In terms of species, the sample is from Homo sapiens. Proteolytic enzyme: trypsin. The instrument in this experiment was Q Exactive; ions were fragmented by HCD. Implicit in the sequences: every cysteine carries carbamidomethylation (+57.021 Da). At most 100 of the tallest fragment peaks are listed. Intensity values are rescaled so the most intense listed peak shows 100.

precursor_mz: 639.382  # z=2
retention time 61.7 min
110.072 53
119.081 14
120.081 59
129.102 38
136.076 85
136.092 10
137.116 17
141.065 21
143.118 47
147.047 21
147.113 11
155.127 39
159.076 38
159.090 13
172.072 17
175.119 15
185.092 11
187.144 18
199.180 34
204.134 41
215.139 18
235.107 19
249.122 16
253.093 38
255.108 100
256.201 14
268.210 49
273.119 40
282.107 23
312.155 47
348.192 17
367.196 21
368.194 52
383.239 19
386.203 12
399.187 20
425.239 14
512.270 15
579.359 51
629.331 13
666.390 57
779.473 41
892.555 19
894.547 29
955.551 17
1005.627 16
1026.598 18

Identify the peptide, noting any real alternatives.
NGTLILSPVDIK[+8.0142], 0.99

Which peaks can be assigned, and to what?
b3-H2O (255.11), y6 (666.39), b4-H2O (368.19), y5 (579.36), y2 (268.21), internal-PVD (312.16), y7 (779.47), b3 (273.12), y1 (155.13), internal-SPVD (399.19), y3 (383.24), y8 (892.56), b2 (172.07), y1-H2O (137.12), internal-PVDI (425.24), b4 (386.20)